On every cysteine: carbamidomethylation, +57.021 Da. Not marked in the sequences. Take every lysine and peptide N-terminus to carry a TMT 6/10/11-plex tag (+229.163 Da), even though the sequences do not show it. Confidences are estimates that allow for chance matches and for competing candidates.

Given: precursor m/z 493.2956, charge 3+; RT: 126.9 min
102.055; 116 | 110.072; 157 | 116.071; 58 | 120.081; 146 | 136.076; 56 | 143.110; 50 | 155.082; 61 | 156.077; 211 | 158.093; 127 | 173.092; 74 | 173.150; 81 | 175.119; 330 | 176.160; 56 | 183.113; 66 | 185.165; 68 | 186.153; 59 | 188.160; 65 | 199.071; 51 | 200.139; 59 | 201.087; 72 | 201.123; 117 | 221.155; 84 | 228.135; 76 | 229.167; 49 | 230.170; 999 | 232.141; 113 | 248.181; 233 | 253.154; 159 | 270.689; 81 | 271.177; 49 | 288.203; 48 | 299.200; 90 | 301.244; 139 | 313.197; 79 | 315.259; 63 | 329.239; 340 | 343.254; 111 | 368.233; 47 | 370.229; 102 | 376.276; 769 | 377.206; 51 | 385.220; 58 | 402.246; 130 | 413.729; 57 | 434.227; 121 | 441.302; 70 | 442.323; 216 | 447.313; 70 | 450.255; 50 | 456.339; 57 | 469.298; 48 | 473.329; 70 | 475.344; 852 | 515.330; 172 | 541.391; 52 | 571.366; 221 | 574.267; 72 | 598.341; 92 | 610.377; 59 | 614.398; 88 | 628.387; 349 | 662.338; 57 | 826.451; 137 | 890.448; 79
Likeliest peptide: VLEGM(+15.99)DIVK (confidence 65%); else VIEGM(+15.99)DIVK (confidence 30%)
The I/L forms fit the peaks equally well.
Observed mass: 1476.865 Da
Ions assigned, taking the likeliest candidate: 102.055 E immonium; 230.170 whole tag; 301.244 a1; 329.239 b1; 376.276 y1; 442.323 b2; 475.344 y2; 571.366 b3; 610.377 b4-18; 628.387 b4; 826.451 b6-64; 890.448 b6

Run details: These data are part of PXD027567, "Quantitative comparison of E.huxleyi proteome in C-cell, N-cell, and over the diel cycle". Sample source (organism): Emiliania huxleyi. Protease: trypsin. Run on Q Exactive HF, fragmented with HCD.